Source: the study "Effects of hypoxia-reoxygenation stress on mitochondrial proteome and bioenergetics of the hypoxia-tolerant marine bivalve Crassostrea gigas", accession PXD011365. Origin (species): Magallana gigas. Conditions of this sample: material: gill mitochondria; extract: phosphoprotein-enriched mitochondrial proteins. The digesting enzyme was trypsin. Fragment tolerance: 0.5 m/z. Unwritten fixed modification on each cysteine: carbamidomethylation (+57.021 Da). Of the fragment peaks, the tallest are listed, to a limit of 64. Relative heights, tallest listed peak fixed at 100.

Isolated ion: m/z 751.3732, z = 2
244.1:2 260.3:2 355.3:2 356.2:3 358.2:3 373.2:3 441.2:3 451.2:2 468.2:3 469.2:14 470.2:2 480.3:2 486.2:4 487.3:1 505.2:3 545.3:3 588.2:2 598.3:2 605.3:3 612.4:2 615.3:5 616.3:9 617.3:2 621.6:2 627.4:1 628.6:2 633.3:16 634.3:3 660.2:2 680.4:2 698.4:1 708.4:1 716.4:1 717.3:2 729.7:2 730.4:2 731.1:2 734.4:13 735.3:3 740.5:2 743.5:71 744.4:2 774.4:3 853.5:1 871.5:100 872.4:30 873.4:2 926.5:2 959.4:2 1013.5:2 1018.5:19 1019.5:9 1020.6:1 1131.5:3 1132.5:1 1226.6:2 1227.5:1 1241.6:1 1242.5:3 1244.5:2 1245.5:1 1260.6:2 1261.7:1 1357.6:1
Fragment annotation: y6 (740.5), b11 (1226.6), b3-NH3 (358.2), b6-H2O (616.3), a7 (734.4), b11 M+1 (1227.5)
Suggested sequence: FINDSGQLFGFEK
How sure: high
Molecular formula: C70H100N16O21; Precursor error: +4.6 ppm; Intensity explained: 8%; Bond coverage: 2 of 12; Residues whose order the peaks leave open: F1-Q7, L8-F11, E12-K13